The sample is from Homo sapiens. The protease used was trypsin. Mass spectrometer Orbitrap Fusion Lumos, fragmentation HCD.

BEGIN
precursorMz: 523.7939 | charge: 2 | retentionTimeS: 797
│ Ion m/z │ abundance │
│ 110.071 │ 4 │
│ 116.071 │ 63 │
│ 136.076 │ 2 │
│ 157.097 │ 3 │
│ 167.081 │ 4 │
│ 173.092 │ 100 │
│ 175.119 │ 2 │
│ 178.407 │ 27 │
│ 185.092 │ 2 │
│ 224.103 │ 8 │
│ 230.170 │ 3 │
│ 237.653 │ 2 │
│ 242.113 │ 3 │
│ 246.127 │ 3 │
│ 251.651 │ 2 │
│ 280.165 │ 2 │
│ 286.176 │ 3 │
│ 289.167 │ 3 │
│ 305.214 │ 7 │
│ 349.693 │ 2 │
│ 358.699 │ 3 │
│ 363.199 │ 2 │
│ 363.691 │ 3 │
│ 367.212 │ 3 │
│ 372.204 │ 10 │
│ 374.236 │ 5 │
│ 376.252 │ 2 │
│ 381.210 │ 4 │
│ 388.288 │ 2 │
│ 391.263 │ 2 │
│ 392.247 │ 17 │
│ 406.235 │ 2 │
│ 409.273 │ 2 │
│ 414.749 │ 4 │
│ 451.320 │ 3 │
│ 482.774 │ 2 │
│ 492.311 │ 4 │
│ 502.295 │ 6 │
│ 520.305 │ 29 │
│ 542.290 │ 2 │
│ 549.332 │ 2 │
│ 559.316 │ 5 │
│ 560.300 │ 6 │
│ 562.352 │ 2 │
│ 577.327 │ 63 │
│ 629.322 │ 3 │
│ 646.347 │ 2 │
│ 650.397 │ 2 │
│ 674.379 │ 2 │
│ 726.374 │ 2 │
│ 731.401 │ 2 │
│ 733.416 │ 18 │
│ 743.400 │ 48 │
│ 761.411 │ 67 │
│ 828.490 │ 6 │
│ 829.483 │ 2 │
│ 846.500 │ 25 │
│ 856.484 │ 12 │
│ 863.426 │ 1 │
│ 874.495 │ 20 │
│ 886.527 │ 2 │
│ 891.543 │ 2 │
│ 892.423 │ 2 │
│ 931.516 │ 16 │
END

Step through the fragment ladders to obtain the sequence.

In neutral form, the 2+ precursor at m/z 523.7939 has a mass of 1045.573 Da.

The y ions, taken from the C-terminus, build up from water plus a proton (19.018):
y1 116.071: +97.053 = P
y2 173.092: +57.021 = G
y3 286.176: +113.084 = L/I
From the last y ion up to MH+: 760.40 = a gap, not read here

With a proton (1.007) as the starting point, the b ladder from the N-terminus reads:
b1 392.247: +391.240 = S with the terminal +304.21
b2 520.305: +128.058 = Q
b3 577.327: +57.022 = G
b4 674.379: +97.052 = P
b5 761.411: +87.032 = S
b6 874.495: +113.084 = L/I
b7 931.516: +57.021 = G
MH+ - H2O - last b ion: 97.05 = P

Spectrum assigned to [TMTpro]-SQGPSLGP (calc. 1045.573 Da). These steps cannot tell L from I.

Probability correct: 0.99
Interpreted peaks:
- y1, 116.07
- y2, 173.09
- y3, 286.18
- b1, 392.25
- b2, 520.31
- b3, 577.33
- b4, 674.38
- b5, 761.41
- b6, 874.50
- b7, 931.52
- b2-H2O, 502.30
- b3-H2O, 559.32
- b3-NH3, 560.30
- b5-H2O, 743.40
- b6-H2O, 856.48
- a2, 492.31
- a3, 549.33
- a5, 733.42
- a6, 846.50
- PS-CO internal, 157.10
- PS-H2O internal, 167.08
- PS internal, 185.09
- GPS-H2O internal, 224.10
- GPS internal, 242.11
- tag ion, 305.21